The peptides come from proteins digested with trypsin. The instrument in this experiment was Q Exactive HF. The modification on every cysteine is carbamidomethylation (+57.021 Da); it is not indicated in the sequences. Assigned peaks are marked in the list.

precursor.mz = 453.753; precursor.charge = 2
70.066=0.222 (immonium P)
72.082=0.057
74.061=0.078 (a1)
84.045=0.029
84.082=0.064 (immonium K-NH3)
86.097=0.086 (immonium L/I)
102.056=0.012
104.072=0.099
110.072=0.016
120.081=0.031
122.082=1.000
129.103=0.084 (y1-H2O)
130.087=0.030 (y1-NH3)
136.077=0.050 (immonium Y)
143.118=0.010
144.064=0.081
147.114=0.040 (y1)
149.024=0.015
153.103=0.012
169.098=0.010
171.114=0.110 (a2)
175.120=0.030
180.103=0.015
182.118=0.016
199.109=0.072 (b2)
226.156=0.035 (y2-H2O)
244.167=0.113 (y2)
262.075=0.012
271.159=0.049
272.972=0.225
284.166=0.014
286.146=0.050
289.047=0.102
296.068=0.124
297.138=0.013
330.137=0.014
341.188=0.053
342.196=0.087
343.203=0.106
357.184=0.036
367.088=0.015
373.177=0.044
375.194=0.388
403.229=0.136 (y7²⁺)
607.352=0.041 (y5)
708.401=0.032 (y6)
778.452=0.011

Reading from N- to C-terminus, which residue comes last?
Lysine, K.

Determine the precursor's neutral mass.
905.491 Da, where the mass equals 2 times (m/z − 1.00728).

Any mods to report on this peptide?
No modification to report.

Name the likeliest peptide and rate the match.
TPTSLYPK, probability 0.99

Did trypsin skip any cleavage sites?
Zero.